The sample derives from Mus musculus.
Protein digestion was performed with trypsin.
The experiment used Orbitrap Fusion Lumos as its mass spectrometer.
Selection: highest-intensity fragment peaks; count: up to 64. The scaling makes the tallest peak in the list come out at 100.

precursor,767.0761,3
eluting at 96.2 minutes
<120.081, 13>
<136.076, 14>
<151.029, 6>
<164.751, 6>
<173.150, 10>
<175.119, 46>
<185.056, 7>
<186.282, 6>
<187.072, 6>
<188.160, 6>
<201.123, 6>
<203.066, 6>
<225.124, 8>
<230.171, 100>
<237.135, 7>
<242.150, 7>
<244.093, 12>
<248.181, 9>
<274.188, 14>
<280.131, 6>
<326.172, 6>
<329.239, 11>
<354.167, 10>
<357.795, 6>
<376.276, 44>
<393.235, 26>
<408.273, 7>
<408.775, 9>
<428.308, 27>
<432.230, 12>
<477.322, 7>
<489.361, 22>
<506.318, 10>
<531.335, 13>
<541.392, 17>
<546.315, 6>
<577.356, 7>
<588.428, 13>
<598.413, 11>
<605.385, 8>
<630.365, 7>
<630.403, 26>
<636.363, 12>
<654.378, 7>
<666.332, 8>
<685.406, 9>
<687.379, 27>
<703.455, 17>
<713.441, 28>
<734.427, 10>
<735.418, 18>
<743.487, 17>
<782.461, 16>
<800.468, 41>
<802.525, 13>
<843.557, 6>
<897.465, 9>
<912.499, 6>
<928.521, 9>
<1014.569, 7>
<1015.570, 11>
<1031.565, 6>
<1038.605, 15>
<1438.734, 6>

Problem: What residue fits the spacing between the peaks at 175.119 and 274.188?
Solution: The interval measures 99.069 and matches valine (V), residue mass 99.068.

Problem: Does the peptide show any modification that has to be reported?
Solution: Yes, report a TMT 6/10/11-plex tag on the N-terminus.

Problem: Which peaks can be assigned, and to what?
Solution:
230.171 → cleaved tag
175.119 → y1+
800.468 → b6+
713.441 → b5+
428.308 → b2+
687.379 → y7+
541.392 → b3+
782.461 → b6-H2O+
274.188 → y2+
244.093 → int GAD
598.413 → b4+
329.239 → b1+
928.521 → y9+
1014.569 → b8+

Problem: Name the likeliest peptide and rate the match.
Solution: [TMT6plex]-VVLGDSVDGGGADQLGGVAEVR
Confidence: near certain

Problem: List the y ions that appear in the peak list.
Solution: y1, y2, y7 and y9.